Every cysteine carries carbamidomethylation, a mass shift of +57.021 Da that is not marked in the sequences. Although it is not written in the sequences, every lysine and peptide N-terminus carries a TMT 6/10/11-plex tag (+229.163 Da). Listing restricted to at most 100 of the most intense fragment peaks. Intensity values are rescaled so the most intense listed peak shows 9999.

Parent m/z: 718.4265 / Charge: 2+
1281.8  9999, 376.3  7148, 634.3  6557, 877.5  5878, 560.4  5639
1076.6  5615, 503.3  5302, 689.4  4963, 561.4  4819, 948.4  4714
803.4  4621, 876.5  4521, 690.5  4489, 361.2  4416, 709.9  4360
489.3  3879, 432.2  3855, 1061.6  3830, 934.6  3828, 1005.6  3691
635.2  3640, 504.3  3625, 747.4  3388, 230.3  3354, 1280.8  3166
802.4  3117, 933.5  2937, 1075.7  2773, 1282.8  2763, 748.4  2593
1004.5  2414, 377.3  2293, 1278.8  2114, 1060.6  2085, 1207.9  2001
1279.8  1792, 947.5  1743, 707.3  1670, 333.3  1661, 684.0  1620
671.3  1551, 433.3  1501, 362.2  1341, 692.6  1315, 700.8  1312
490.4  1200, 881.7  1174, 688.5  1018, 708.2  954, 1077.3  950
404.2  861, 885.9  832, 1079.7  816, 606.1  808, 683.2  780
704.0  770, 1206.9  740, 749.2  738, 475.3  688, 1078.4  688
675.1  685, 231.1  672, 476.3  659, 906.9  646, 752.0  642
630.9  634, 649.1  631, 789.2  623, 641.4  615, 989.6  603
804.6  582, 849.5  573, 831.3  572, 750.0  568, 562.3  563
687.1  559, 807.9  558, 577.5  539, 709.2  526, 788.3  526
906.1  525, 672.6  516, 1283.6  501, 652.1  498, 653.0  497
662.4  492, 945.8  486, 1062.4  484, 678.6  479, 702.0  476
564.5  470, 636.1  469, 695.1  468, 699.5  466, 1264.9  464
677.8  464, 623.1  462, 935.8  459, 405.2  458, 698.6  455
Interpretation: MAAMLEALK
Probability: 99%
Modified residues: only the fixed ones; Calculated mass: 1434.8344 Da; Explained intensity: 39%; Order taken from the database: none
Explained peaks: 333.3 [a1], 361.2 [b1], 362.2 [b1+i], 376.3 [y1], 377.3 [y1+i], 404.2 [a2], 432.2 [b2], 433.3 [b2+i], 475.3 [a3], 489.3 [y2], 490.4 [y2+i], 503.3 [b3], 560.4 [y3], 634.3 [b4], 671.3 [y4-H2O], 689.4 [y4], 747.4 [b5], 802.4 [y5], 876.5 [b6], 933.5 [y6], 947.5 [b7], 1004.5 [y7], 1060.6 [b8], 1075.7 [y8]

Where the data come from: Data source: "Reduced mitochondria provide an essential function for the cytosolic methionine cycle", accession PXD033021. The sample derives from Paratrimastix pyriformis. Sample details: material: cells; tmt channels: differential centrifugation subcellular fractions (LOPIT). For digestion, trypsin was used. The spectra come from Orbitrap Fusion, and fragmentation was by CID. Low-resolution MS/MS; allow 0.5 m/z on fragment masses.